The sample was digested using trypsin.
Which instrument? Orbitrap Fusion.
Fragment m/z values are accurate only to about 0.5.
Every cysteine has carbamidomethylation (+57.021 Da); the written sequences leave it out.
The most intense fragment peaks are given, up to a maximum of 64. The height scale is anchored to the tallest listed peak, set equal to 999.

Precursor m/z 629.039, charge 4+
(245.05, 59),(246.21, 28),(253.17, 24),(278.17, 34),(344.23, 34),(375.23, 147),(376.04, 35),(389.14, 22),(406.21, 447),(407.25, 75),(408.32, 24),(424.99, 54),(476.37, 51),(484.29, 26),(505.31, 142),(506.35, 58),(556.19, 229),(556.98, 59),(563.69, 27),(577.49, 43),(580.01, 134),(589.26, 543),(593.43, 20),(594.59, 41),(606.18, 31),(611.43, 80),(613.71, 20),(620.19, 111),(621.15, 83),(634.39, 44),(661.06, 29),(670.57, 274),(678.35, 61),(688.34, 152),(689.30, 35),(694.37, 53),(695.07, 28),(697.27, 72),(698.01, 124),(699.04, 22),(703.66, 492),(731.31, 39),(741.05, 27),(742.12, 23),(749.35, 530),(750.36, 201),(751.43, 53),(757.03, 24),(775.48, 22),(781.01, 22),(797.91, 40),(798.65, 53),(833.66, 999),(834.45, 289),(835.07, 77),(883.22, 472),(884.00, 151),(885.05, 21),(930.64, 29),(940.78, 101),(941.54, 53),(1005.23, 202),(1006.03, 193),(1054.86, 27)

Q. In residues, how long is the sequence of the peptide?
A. It has 22 residues.

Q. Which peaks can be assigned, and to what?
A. 833.66 b15^2, 589.26 b16^3, 749.35 y6, 703.66 b19^3, 883.22 b16^2 or b8, 406.21 y3, 670.57 b18^3, 556.19 b15^3, 1005.23 b18^2, 750.36 y6+i, 375.23 y6^2, 505.31 y4, 940.78 b17^2, 407.25 y3+i, 506.35 y4+i, 634.39 y5, 797.91 b14^2, 731.31 y6-H2O, 741.05 b13^2, 389.14 y3-NH3

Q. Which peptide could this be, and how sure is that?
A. VDIDSHDTFEHALNAVDEVCAR
Certainty: 99%

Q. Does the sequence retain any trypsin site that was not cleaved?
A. There are none.

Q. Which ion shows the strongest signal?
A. m/z 833.66: b15^2, the first 15 residues (VDIDSHDTFEHALNA), charge 2+.

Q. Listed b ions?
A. b13, b14, b15, b16, b17, b18 and b19.